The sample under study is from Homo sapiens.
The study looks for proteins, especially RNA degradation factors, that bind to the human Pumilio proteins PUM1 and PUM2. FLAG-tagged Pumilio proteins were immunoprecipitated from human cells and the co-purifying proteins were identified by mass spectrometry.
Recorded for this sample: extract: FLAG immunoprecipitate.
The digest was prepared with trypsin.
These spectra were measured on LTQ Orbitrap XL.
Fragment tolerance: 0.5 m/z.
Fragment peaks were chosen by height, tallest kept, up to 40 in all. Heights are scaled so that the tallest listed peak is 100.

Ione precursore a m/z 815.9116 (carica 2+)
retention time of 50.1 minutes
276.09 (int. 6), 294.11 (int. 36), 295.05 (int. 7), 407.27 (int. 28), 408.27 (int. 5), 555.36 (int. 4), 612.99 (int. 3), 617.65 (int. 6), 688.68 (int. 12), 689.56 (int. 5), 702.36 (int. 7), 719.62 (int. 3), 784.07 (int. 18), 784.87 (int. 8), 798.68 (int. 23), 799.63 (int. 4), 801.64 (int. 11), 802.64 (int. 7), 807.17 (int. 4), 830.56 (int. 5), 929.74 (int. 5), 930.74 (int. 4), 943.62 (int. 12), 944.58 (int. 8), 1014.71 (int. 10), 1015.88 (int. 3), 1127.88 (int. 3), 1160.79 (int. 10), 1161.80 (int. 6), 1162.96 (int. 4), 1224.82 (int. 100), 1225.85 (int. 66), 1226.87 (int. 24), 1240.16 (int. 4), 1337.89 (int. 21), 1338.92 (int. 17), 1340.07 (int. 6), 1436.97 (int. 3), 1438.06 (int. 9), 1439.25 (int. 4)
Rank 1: GHVLPLALQM(+15.99)YGC(+57.02)R (99%)
Modified residues: oxidation on M10 and carbamidomethylation on C13
Theoretical neutral mass: 1629.8120 Da
Precursor error: -2.0 ppm
Cleavages seen: 9 of 13
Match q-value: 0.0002
Protein: Pumilio homolog 2 (PUM2, Q8TB72)
Location: 801-814
Taxon: Homo sapiens
Precursor neutral mass: 1629.809 Da
Residues the ladder does not order: G1-H2, Y11-R14
Identified fragments: b3 at 294.11, b4 at 407.27, b4 iso1 at 408.27, y4 at 555.36, y10(2+) at 612.99, b6 at 617.65, b7 at 688.68, b7 iso1 at 689.56, y5 at 702.36, b8 at 801.64, b8 iso1 at 802.64, prec-18(2+) at 807.17, y6 at 830.56, b9 at 929.74, y7 at 943.62, y7 iso1 at 944.58, y8 at 1014.71, y8 iso1 at 1015.88, y9 at 1127.88, y10 at 1224.82, y10 iso1 at 1225.85, y11 at 1337.89, y11 iso1 at 1338.92, y12 at 1436.97